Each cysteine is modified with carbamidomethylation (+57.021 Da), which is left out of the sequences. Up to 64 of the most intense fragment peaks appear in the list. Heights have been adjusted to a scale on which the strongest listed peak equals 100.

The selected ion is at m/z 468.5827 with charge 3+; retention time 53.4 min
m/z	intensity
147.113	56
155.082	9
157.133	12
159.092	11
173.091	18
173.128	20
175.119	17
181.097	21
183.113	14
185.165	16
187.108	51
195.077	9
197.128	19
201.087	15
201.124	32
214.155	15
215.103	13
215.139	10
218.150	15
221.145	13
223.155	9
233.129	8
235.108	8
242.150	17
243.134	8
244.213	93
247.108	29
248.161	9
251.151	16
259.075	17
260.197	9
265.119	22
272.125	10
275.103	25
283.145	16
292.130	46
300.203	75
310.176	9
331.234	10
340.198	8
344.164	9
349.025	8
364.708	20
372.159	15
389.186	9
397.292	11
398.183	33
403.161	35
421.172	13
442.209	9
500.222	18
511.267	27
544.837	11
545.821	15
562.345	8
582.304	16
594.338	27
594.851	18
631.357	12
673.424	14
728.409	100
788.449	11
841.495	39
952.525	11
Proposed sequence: AAEYQLPYHIAK
Confidence in the match: 0.99
Modified residues: none; Theoretical neutral mass: 1402.7245 Da; Explained intensity: 32%; Measured neutral mass: 1402.726 Da; Order not shown by the fragments: A1-E3, Y4-Q5, Y8-H9
Annotation: 728.409: y6; 147.113: y1; 841.495: y7; 403.161: int EYQ-H2O; 398.183: int PYH; 201.124: y2-NH3; 511.267: int LPYH; 364.708: y6^2+; 582.304: int PYHIA; 218.150: y2; 421.172: int EYQ; 631.357: y5; 952.525: y8-NH3; 272.125: b3; 331.234: y3

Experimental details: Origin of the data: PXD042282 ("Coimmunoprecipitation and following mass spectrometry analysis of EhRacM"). Organism(s): Entamoeba histolytica HM-1:IMSS. The digesting enzyme was trypsin. Acquired on Orbitrap Fusion Lumos.